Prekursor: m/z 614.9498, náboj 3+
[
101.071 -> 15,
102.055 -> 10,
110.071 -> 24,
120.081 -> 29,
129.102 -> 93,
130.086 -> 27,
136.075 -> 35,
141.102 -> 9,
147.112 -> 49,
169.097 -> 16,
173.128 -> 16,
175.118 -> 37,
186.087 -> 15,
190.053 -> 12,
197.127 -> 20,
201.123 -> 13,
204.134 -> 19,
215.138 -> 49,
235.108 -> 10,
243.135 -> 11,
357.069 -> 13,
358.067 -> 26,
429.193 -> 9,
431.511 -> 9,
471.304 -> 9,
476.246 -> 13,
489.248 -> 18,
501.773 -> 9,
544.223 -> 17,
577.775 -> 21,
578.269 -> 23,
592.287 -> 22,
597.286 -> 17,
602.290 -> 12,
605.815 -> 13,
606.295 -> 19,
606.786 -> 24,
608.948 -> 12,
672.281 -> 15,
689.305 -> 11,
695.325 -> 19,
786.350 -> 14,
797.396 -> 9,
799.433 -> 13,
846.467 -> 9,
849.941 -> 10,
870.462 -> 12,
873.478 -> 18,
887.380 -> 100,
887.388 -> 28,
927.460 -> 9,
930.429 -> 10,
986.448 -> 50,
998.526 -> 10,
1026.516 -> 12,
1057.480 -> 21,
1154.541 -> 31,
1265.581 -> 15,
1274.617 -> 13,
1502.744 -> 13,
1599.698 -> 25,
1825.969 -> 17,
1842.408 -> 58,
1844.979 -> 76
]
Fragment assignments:
y1	147.11
y9	887.39
y10	986.45
y11	1057.48
y12	1154.54
y12²⁺	577.78
b2	186.09
b6	689.31
b7	786.35
y1-H2O	129.10
y1-NH3	130.09
y2-NH3	201.12
y13-NH3	1265.58
b4-H2O	429.19
b5-NH3	544.22
b6-NH3	672.28
a1	101.07
prec-H2O³⁺	608.95
immonium E	102.06
immonium H	110.07
immonium F	120.08
Proposed peptide: QGFNNQPAVSGDEHGSAK 90%
Molecular formula: C76H115N25O29
Theoretical neutral mass: 1841.8293 Da
Explained intensity: 37%
Backbone bonds with an ion: 6 of 17
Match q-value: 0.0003

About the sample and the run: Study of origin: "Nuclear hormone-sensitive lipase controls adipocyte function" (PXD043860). Sample source (organism): Homo sapiens. Protein digestion was performed with trypsin. The mass spectrometer used for acquisition was Q Exactive. These are deconvoluted peaks, so an ion of higher charge, the precursor included, can appear at its 1+ m/z.